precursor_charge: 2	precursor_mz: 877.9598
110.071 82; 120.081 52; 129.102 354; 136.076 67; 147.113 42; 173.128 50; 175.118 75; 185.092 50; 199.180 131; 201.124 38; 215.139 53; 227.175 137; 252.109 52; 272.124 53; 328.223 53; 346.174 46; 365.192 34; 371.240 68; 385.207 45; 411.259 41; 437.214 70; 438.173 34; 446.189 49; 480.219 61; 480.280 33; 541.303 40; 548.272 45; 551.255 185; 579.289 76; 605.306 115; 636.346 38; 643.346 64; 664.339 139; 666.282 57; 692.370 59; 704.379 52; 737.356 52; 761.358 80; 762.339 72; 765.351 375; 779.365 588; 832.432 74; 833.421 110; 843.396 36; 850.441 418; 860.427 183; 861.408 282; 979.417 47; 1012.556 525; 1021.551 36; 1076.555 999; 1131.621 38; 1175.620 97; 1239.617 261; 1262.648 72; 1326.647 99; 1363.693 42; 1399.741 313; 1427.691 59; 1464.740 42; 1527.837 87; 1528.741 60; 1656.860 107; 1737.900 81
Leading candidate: LLTTSYPFQVSM[Oxidation]PVR - almost certain
PTMs: oxidation on M12
Error: -1.3 ppm
Share of listed intensity explained: 40%
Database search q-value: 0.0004
Measured neutral mass: 1753.905 Da
Order not shown by the fragments: P7-F8, S11-M12, P13-V14
Peak identities:
175.118	y1
371.240	y3
605.306	y5
704.379	y6
832.432	y7
1076.555	y9
1239.617	y10
1326.647	y11
1427.691	y12
1528.741	y13
227.175	b2
328.223	b3
1012.556	y9-CH4SO
1175.620	y10-CH4SO
1262.648	y11-CH4SO
1363.693	y12-CH4SO
1464.740	y13-CH4SO
411.259	b4-H2O
199.180	a2
120.081	immonium F
136.076	immonium Y

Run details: Sample species: Nicotiana benthamiana. Recorded for this sample: material: leaf nuclear fractions and isolated Cajal bodies; extract: fluorescence-activated sorted nuclei and particles, crosslink reversed; method: label-free, Orbitrap Exploris 480, top20 HCD; pooled peak list. The proteins were cleaved with trypsin. Multiply charged fragments may be listed at their singly charged m/z, since the data were charge-deconvoluted.